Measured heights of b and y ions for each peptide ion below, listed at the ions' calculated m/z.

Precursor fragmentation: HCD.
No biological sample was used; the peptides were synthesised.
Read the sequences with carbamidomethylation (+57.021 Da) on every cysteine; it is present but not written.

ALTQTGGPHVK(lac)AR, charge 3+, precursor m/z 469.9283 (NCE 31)
175.119 : 0.44 y1
185.128 : 0.59 b2
246.156 : 0.11 y2
273.174 : 0.04 y4^2
286.176 : 0.05 b3
341.703 : 0.03 y5^2
390.230 : 0.19 y6^2
418.741 : 0.13 y7^2
446.272 : 0.33 y3
447.251 : 0.37 y8^2
497.775 : 1.00 y9^2
515.282 : 0.02 b5
545.341 : 0.32 y4
561.804 : 0.21 y10^2
612.328 : 0.74 y11^2
668.870 : 0.01 y12^2
682.399 : 0.08 y5
726.378 : 0.01 b8
779.452 : 0.17 y6
836.474 : 0.08 y7
893.495 : 0.18 y8
994.543 : 0.21 y9

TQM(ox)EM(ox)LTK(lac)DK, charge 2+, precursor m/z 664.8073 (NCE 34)
147.113 : 0.39 y1
230.114 : 1.00 b2
262.140 : 0.46 y2
462.256 : 0.47 y3
563.304 : 0.65 y4
676.388 : 0.59 y5
823.423 : 0.43 y6
952.466 : 0.37 y7
1099.501 : 0.81 y8

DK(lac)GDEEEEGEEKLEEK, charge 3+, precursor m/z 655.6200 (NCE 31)
147.113 : 0.30 y1
276.155 : 0.09 y2
309.124 : 0.02 b5^2
316.150 : 0.15 b2
373.172 : 1.00 b3
388.213 : 0.01 y6^2
405.198 : 0.06 y3
452.735 : 0.01 y7^2
488.199 : 0.01 b4
518.282 : 0.08 y4
545.767 : 0.01 y9^2
610.288 : 0.03 y10^2
617.241 : 0.01 b5
646.377 : 0.04 y5
674.809 : 0.06 y11^2
739.331 : 0.07 y12^2
775.420 : 0.04 y6
825.355 : 0.39 y14^2
875.326 : 0.01 b7
904.462 : 0.01 y7
925.413 : 0.03 y15^2
961.484 : 0.09 y8
1004.369 : 0.01 b8
1090.526 : 0.05 y9
1219.569 : 0.02 y10
1319.476 : 0.01 b11
1348.611 : 0.02 y11